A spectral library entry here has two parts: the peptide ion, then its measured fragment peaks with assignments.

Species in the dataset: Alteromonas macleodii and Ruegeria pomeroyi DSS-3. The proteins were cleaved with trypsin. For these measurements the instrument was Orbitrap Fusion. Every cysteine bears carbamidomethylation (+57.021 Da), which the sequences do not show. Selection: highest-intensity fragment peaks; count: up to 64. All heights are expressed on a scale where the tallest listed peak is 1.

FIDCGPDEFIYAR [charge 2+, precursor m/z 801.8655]
1) 1366.6394   0.07
2) 1342.5724   0.68 <y11>
3) 1325.5449   0.06 <y11-NH3>
4) 1324.5564   0.04 <y11-H2O>
5) 1265.5848   0.05
6) 1227.5466   0.31 <y10>
7) 1210.5176   0.07 <y10-NH3>
8) 1105.5591   0.05
9) 1067.5142   0.64 <y9>
10) 1043.5635   0.13
11) 1010.4924   0.44 <y8>
12) 990.5331   0.05
13) 989.5328   0.05
14) 913.4395   0.08 <y7>
15) 900.9177   0.05
16) 798.4135   0.28 <y6>
17) 743.3111   0.04
18) 669.3715   0.23 <y5>
19) 661.2769   0.07
20) 645.3918   0.06
21) 644.2503   0.04
22) 641.2698   0.08
23) 614.2747   0.06 <y10++>
24) 613.2747   0.05
25) 601.3706   0.05
26) 562.2037   0.04
27) 542.2064   0.08
28) 532.3080   0.07
29) 522.3040   0.14 <y4>
30) 514.2064   0.06
31) 505.7502   0.05 <y8++>
32) 489.1982   0.04 <internal PDEF>
33) 461.1555   0.05
34) 409.2197   0.29 <y3>
35) 408.2241   0.04
36) 403.2658   0.09
37) 393.2137   0.05
38) 376.1860   0.18 <b3>
39) 342.1292   0.04 <internal PDE>
40) 339.2033   0.05
41) 338.1837   0.05
42) 337.1857   0.05
43) 333.0855   0.05 <internal DCG>
44) 311.2071   0.05
45) 276.0629   0.08 <internal DC>
46) 275.2075   0.05
47) 275.0802   0.06
48) 270.1088   0.04 <internal GPD>
49) 262.0856   0.06
50) 261.1595   0.24 <b2>
51) 260.1964   0.05
52) 248.0693   0.05 <internal DC-CO>
53) 246.1561   0.12 <y2>
54) 242.0768   0.10
55) 240.1341   0.20
56) 239.1145   0.04
57) 233.1645   1.00 <a2>
58) 229.1155   0.04
59) 213.0866   0.04 <internal PD>
60) 201.1228   0.06
61) 185.0555   0.06
62) 175.1188   0.18 <y1>
63) 169.0970   0.24
64) 159.0915   0.05
ID confidence: 0.99

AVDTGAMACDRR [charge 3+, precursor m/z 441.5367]
1) 996.3832   0.06
2) 919.3849   0.09 <y8-NH3>
3) 881.3495   0.03
4) 792.3171   0.10
5) 791.3286   0.16 <y6-NH3>
6) 707.2487   0.03
7) 688.3251   0.03
8) 660.2887   0.24 <y5-NH3>
9) 652.3043   0.12
10) 626.2839   0.09 <y11++>
11) 617.2762   0.10 <y11-H2O++>
12) 592.2011   0.03
13) 589.2510   0.13 <y4-NH3>
14) 576.7476   1.00 <y10++>
15) 574.3251   0.11
16) 568.2375   0.17 <y10-NH3++>
17) 567.7449   0.22 <y10-H2O++>
18) 546.2423   0.03
19) 538.2595   0.06
20) 528.2930   0.03
21) 519.2340   0.94 <y9++>
22) 510.2301   0.03 <y9-H2O++>
23) 497.2199   0.07
24) 479.1187   0.08
25) 468.7094   0.34 <y8++>
26) 404.6817   0.11 <y6++>
27) 345.1389   0.16 <internal DTGA>
28) 339.1601   0.03 <y5++>
29) 331.2197   0.52 <y2>
30) 317.1475   0.03
31) 314.1907   0.11 <y2-NH3>
32) 313.2090   0.16 <y2-H2O>
33) 313.1763   0.03
34) 286.1398   0.04 <b3>
35) 276.0659   0.03 <internal CD>
36) 274.1029   0.18 <internal DTG>
37) 272.1715   0.09
38) 271.1867   0.03
39) 260.1064   0.03 <internal GAM>
40) 256.0922   0.26 <internal DTG-H2O>
41) 244.1655   0.08
42) 232.0753   0.03 <internal AC>
43) 230.1127   0.14 <internal TGA>
44) 217.0819   0.12 <internal DT>
45) 215.1024   0.03 <internal VD>
46) 203.1025   0.10
47) 199.0708   0.16 <internal DT-H2O>
48) 189.0865   0.18 <internal DT-CO>
49) 187.1074   0.03 <internal VD-CO>
50) 186.1238   0.05
51) 175.1189   0.73 <y1>
52) 175.0894   0.07
53) 173.1286   0.03
54) 171.1128   0.41 <b2>
55) 171.0761   0.03
56) 169.0970   0.03
57) 166.1135   0.08 <y2++>
58) 166.0615   0.03
59) 159.1122   0.03
60) 159.0767   0.13 <internal TG>
61) 158.0921   0.08 <y1-NH3>
62) 157.1084   0.03 <y1-H2O>
63) 155.0812   0.03
64) 152.0568   0.12
ID confidence: 0.99

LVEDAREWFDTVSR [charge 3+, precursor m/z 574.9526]
1) 1148.4955   0.06
2) 1049.4296   0.14
3) 1039.4869   0.07 <y8>
4) 910.4376   0.10 <y7>
5) 893.4934   0.05
6) 816.4629   0.05
7) 805.8849   0.29
8) 805.3722   0.42
9) 804.4498   0.08
10) 795.3732   0.05
11) 774.3710   0.09
12) 767.4120   0.06
13) 755.8486   0.82 <y12++>
14) 751.3871   0.10
15) 749.4108   0.09
16) 746.8435   0.14 <y12-H2O++>
17) 744.3547   0.06
18) 737.4067   0.07
19) 732.3292   0.05
20) 724.3608   0.12 <y6>
21) 717.3601   0.06
22) 703.3669   0.12
23) 702.8631   0.10
24) 691.3262   0.19 <y11++>
25) 687.3132   0.08
26) 678.3474   0.05
27) 676.3514   0.11
28) 654.3366   0.05
29) 633.8140   1.00 <y10++>
30) 588.3104   0.07
31) 577.2936   0.15 <y5>
32) 462.2668   0.46 <y4>
33) 444.2611   0.06 <y4-H2O>
34) 361.2198   0.06 <y3>
35) 346.1236   0.05
36) 298.1544   0.13
37) 285.1187   0.07
38) 272.1715   0.10
39) 270.1608   0.10
40) 262.1508   0.06 <y2>
41) 245.1247   0.10 <y2-NH3>
42) 245.0758   0.05 <internal ED>
43) 235.1073   0.14
44) 234.1446   0.29
45) 229.1173   0.07 <internal VE>
46) 217.0810   0.09 <internal DT>
47) 216.1340   0.07
48) 213.1596   0.20 <b2>
49) 207.1126   0.41
50) 201.1231   0.13 <internal TV>
51) 201.0875   0.05
52) 185.1647   0.88 <a2>
53) 185.1293   0.07
54) 175.1188   0.34 <y1>
55) 173.1283   0.07 <internal TV-CO>
56) 173.0919   0.05
57) 171.1122   0.07
58) 170.0597   0.16
59) 169.1333   0.05
60) 159.0914   0.39 <imm. W>
61) 158.0923   0.08 <y1-NH3>
62) 158.0600   0.06
63) 157.1334   0.08
64) 155.0813   0.05
ID confidence: 0.99

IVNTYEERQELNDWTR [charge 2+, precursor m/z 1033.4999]
1) 1647.8190   0.16
2) 1646.7905   0.18
3) 1621.7177   0.05 <y12-NH3>
4) 1604.7515   0.60 <b13>
5) 1458.6382   0.04
6) 1320.6414   0.11
7) 1319.6365   0.10
8) 1308.6304   0.05
9) 1307.6533   0.08
10) 1262.5977   0.11 <b10>
11) 1107.5310   0.04
12) 1061.5033   0.05 <y8>
13) 1024.9865   0.30 <parent-NH3++>
14) 1024.5017   0.07 <parent-H2O++>
15) 1011.9821   0.16
16) 1011.4857   0.04
17) 1005.4867   0.11 <b8>
18) 960.4192   0.04
19) 933.4432   0.05 <y7>
20) 927.4327   0.03 <y14++>
21) 823.9026   0.04
22) 804.4022   0.11 <y6>
23) 789.4141   0.03
24) 691.3156   0.03 <y5>
25) 673.8215   0.16 <y10++>
26) 644.0533   0.03
27) 609.3048   0.14 <y9++>
28) 515.7464   0.03
29) 462.2455   1.00 <y3>
30) 445.2231   0.03 <y3-NH3>
31) 327.2014   0.04 <b3>
32) 315.1649   0.03 <internal VNT>
33) 309.1541   0.05
34) 303.2128   0.13
35) 292.1284   0.09
36) 276.1657   0.04 <y2>
37) 272.1711   0.14
38) 259.1396   0.05 <y2-NH3>
39) 242.1509   0.03
40) 241.1074   0.03
41) 227.1015   0.04
42) 213.1593   0.10 <b2>
43) 185.1648   0.12 <a2>
44) 175.1187   0.36 <y1>
45) 159.0913   0.14 <imm. W>
46) 158.0922   0.04 <y1-NH3>
ID confidence: 0.99

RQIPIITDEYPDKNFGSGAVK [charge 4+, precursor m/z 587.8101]
1) 1119.5785   0.37 <y11>
2) 1061.5601   0.19
3) 974.5245   0.19
4) 973.4719   0.07
5) 916.5160   0.21
6) 915.3596   0.15
7) 907.4979   0.09 <y9>
8) 874.4095   0.07
9) 861.4418   0.50
10) 845.4727   0.25
11) 830.4800   0.08
12) 814.3807   0.21 <y15++>
13) 804.4195   0.13
14) 779.4034   0.14 <y8>
15) 774.4353   0.19
16) 764.3612   0.09 <y14++ iso1>
17) 763.8592   0.09 <y14++>
18) 730.3346   0.16
19) 721.4719   0.20 <b6>
20) 717.3898   0.11
21) 712.3234   0.25
22) 703.3990   0.10
23) 701.4327   0.07
24) 694.4680   0.08
25) 693.4748   0.12 <a6>
26) 680.3591   0.07
27) 665.3608   0.12 <y7>
28) 644.3502   0.08
29) 641.8247   0.16 <y12++>
30) 618.3215   0.22
31) 608.3872   1.00 <b5>
32) 580.3932   0.44 <a5>
33) 560.2922   0.36 <y11++>
34) 518.2934   0.17 <y6>
35) 459.3276   0.08
36) 398.2506   0.90 <b3>
37) 375.2342   0.09
38) 370.2553   0.23 <a3>
39) 361.1986   0.09
40) 355.1983   0.07
41) 346.1240   0.30 <internal TDE>
42) 341.1809   0.11 <internal PDK>
43) 337.1858   0.11
44) 331.1247   0.14
45) 285.1665   0.17 <b2>
46) 265.1178   0.07
47) 260.1966   0.28
48) 248.1553   0.18 <b4++>
49) 246.1802   0.09 <y2>
50) 245.0764   0.16
51) 244.1292   0.07
52) 226.1181   0.10
53) 217.0816   0.28
54) 216.0975   0.07 <internal SGA>
55) 215.1387   0.12
56) 213.0870   0.08
57) 201.1231   0.28
58) 187.1439   0.13
59) 185.6314   0.11
60) 183.1489   0.09
61) 183.1132   0.07
62) 175.1189   0.15
63) 173.1283   0.22
64) 171.1128   0.07
ID confidence: 0.99